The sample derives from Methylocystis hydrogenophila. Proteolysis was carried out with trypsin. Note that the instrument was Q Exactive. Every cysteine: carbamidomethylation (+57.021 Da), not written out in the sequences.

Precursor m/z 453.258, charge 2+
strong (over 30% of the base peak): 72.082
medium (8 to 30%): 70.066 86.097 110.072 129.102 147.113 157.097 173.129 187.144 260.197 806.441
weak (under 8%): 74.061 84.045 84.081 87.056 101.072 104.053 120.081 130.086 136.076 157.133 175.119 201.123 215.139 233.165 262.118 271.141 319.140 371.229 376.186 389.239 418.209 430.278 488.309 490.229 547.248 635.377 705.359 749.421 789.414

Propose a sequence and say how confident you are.
VGNFVEIK
Confidence in the match: almost certain, 99%

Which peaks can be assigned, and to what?
147.113 (y1), 260.197 (y2), 389.239 (y3), 488.309 (y4), 635.377 (y5), 749.421 (y6), 806.441 (y7), 157.097 (b2), 271.141 (b3), 418.209 (b4), 130.086 (y1-NH3), 371.229 (y3-H2O), 789.414 (y7-NH3), 129.102 (a2), 262.118 (int(NF)), 319.140 (int(GNF)), 376.186 (int(FVE)), 490.229 (int(NFVE)), 72.082 (imm V), 84.045 (imm E-H2O), 84.081 (imm K-NH3), 86.097 (imm L/I), 87.056 (imm N), 120.081 (imm F)

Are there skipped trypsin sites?
The peptide contains none.

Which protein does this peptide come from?
Bifunctional protein GlmU (glmU, A0A9W6LR61, Methylocystis echinoides), residues 332 to 339 (other genes whose proteins hold it: 1).